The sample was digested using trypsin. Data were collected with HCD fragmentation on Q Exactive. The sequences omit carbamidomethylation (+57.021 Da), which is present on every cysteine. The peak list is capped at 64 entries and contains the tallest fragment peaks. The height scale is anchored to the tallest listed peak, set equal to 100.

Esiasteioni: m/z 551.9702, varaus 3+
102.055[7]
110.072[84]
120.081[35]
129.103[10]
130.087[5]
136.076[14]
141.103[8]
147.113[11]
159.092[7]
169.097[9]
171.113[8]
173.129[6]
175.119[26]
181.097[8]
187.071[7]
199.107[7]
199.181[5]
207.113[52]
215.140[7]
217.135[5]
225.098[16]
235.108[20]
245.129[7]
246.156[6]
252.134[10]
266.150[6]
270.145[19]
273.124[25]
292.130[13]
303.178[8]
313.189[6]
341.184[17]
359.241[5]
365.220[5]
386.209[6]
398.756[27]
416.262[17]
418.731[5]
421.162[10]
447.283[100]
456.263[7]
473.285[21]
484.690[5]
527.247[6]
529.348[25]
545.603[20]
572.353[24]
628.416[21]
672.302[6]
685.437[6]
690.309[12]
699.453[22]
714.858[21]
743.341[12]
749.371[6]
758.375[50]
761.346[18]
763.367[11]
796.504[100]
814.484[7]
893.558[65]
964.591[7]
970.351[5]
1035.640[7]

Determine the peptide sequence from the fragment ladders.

Given a precursor m/z of 551.9702 and a charge of 3+, the neutral mass equals 1652.889 Da.

Reading the y ions from the C-terminus, with water plus a proton (19.018) as the start:
y1 175.119: +156.101 = R
y2 303.178: +128.059 = Q
y3 416.262: +113.084 = L/I
y4 529.348: +113.086 = L/I
y5 628.416: +99.068 = V
y6 699.453: +71.037 = A
y7 796.504: +97.051 = P
y8 893.558: +97.054 = P
y9 964.591: +71.033 = A
y10 1035.640: +71.049 = A
Delta mass, final y ion to intact peptide (MH+): 618.26 = residues not identified by this step

For the b series, read from the N-terminus and start from a proton (1.007):
b2 235.108: +234.101 = possibly A + Y, or F + S, or H + P (order not shown)
b3 292.130: +57.022 = G
b 690.309: +398.179 = residues not identified by this step
b 761.346: +71.037 = A

The complement of y 1035.640 lies 327.13 from b 292.130: residues not identified by this step

Result: [gap 234.101]G[gap 327.13]AAPPAVLLQR, incomplete where a mass is shown. I and L are not distinguished.

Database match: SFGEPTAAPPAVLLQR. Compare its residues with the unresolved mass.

234.101 Da is SF, whose residues add up to 234.100.
327.13 Da is EPT, whose residues add up to 327.143.
The whole peptide comes to 1652.889 Da, against 1652.889 measured.

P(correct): 99%
Fragment ions: immonium E = 102.06 | immonium F = 120.08 | AP-CO internal = 141.10 | AP internal = 169.10 | AV internal = 171.11 | y(1) = 175.12 | PT-H2O internal = 181.10 | GE internal = 187.07 | PT internal = 199.11 | a(2) = 207.11 | b(2) = 235.11 | PTA-H2O internal = 252.13 | APP internal = 266.15 | PTA internal = 270.15 | b(3) = 292.13 | y(2) = 303.18 | PTAA internal = 341.18 | PPAV internal = 365.22 | y(7)++ = 398.76 | y(3) = 416.26 | y(8)++ = 447.28 | y(4) = 529.35 | y(5) = 628.42 | b(7)-H2O = 672.30 | b(7) = 690.31 | y(6) = 699.45 | b(8)-H2O = 743.34 | b(8) = 761.35 | y(7) = 796.50 | y(8) = 893.56 | y(9) = 964.59 | y(10) = 1035.64